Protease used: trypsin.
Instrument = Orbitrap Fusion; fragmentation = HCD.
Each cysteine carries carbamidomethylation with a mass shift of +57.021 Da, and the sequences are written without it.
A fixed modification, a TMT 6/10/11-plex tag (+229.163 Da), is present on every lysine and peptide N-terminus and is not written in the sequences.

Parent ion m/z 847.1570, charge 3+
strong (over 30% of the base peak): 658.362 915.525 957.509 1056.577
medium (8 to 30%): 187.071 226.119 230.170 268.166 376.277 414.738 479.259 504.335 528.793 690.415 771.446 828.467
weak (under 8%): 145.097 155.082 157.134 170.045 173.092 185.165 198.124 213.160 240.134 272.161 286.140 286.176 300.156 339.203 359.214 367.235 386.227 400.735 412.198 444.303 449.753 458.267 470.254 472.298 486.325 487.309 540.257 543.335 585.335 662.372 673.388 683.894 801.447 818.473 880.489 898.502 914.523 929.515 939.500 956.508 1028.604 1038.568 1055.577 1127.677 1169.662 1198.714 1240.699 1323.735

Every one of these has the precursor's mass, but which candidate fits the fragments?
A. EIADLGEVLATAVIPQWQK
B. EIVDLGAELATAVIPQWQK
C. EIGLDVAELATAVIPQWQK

Final answer: A, EIADLGEVLATAVIPQWQK. b and y ions matched in the spectrum: 19 for A, 14 for B and 14 for C.

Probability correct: 0.99
Peak labels: 145.097: int(AT-CO) | 155.082: int(AT-H2O) | 173.092: int(AT) | 185.165: int(VL-CO) | 187.071: int(AD) | 198.124: int(PQ-CO) | 213.160: int(VL) | 226.119: int(PQ) | 230.170: cleaved tag | 268.166: int(LAT-H2O) | 272.161: int(TAV) | 286.140: int(DLG) | 286.176: int(LAT) | 300.156: int(IAD) | 339.203: int(IPQ) | 359.214: b1 | 376.277: y1 | 412.198: int(PQW) | 444.303: a2 | 449.753: y5-NH3++ | 458.267: y5++ | 472.298: b2 | 486.325: y2-H2O | 487.309: y2-NH3 | 504.335: y2 | 540.257: int(PQWQ) | 543.335: b3 | 658.362: b4 | 673.388: y3-NH3 | 690.415: y3 | 771.446: b5 | 801.447: y4-NH3 | 818.473: y4 | 828.467: b6 | 898.502: y5-NH3 | 915.525: y5 | 929.515: a7 | 939.500: b7-H2O | 957.509: b7 | 1028.604: y6 | 1038.568: b8-H2O | 1056.577: b8 | 1127.677: y7 | 1169.662: b9 | 1198.714: y8 | 1240.699: b10 | 1323.735: b11-H2O